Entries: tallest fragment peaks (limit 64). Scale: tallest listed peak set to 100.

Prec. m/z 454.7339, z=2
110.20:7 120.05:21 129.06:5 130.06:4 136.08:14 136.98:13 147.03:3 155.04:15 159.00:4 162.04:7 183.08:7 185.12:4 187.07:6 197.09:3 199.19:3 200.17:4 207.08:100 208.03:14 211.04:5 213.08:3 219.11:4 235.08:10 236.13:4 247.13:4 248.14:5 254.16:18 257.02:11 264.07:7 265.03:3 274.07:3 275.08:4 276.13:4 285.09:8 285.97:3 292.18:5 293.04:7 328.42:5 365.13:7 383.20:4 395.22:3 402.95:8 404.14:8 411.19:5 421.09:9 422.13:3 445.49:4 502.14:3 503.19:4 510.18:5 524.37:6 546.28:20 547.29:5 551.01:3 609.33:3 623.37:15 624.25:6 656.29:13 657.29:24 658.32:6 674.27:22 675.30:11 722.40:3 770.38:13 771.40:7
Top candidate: SFQYEVK(+8), confident, 99%
Chemical formula: C36[13C]6H61N7[15N]2O13 | Calculated monoisotopic mass: 907.4531 Da | Intensity explained: 50% | Cleavages seen: 5 of 6 | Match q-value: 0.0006 | Protein's organism: Saccharomyces cerevisiae | Order not fixed by the main ion series: S1-F2
Peaks accounted for: 120.05 is Imm-F, 136.08 is Imm-Y, 155.04 is y1, 207.08 is a2, 235.08 is b2, 254.16 is y2, 383.20 is y3, 546.28 is y4, 547.29 is y4 13C, 656.29 is y5-H2O, 657.29 is y5-NH3, 658.32 is y5-NH3 13C, 674.27 is y5, 675.30 is y5 13C

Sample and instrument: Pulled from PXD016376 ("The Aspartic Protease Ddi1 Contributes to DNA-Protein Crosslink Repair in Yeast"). The sample analysed here came from Saccharomyces cerevisiae. Proteins were proteolysed with trypsin. The spectra come from Orbitrap Fusion, and fragmentation was by HCD. The fragment scans are low resolution (about ±0.5 m/z).